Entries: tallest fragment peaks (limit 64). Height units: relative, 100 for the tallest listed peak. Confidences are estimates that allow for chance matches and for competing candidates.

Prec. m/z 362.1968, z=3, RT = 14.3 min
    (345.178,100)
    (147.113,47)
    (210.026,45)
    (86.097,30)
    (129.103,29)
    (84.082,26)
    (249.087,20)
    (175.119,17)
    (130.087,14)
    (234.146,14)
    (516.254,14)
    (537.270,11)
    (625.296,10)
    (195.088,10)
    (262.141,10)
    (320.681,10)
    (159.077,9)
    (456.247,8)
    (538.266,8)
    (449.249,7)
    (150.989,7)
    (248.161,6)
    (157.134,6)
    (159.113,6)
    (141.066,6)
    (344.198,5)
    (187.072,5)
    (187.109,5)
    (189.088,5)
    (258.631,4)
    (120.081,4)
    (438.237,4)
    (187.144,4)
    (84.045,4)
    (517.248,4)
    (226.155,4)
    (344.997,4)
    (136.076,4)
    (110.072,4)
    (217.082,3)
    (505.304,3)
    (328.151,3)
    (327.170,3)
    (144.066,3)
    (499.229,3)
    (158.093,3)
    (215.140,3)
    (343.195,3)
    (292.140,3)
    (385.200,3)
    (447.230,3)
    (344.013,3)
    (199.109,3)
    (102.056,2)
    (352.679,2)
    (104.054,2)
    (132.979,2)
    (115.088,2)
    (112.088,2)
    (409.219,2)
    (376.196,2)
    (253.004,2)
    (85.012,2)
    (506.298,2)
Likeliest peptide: KPETLGS(-18.01)NTR 0.20; or KPETLGSNT(-18.01)R 0.20
The peaks do not settle the modification site.
Observed mass: 1083.569 Da
Peak identities under the best match: 84.045 is imm. E-H2O; 84.082 is imm. K-NH3; 86.097 is imm. L/I; 102.056 is imm. E; 112.088 is imm. R-NH3; 158.093 is y1-NH3; 175.119 is y1; 226.155 is b2; 258.631 is y5^2; 438.237 is b4-H2O; 456.247 is b4; 499.229 is y5-NH3; 516.254 is y5

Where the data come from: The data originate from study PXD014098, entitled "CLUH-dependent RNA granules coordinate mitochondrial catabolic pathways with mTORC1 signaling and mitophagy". The sample was obtained from Mus musculus. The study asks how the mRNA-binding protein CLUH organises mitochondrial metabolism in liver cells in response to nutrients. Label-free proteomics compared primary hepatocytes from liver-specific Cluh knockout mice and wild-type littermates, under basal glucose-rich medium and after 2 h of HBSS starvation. Recorded for this sample: material: primary hepatocytes; genotype: liver-specific Cluh knockout. Proteolysis: trypsin. MS instrument: Q Exactive | fragmentation: HCD.